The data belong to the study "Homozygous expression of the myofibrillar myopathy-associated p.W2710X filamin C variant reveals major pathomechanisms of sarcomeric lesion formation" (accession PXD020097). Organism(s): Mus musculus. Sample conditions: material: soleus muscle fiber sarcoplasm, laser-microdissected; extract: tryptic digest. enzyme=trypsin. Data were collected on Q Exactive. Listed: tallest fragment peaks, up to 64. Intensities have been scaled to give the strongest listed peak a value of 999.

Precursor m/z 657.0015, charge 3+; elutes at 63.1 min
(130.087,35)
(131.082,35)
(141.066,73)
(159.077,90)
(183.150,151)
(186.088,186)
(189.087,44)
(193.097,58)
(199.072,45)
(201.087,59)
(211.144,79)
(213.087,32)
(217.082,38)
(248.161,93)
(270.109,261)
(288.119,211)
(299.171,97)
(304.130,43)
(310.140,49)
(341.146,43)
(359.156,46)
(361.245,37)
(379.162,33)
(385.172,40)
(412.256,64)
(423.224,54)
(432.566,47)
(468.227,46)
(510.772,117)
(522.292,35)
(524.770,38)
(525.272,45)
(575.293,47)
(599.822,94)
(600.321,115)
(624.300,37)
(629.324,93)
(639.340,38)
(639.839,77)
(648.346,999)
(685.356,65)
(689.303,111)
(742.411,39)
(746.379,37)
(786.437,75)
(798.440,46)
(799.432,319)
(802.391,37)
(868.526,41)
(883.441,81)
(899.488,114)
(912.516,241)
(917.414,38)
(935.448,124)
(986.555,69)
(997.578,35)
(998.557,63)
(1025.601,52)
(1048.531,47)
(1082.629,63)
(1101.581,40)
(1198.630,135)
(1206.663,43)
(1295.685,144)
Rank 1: no reliable match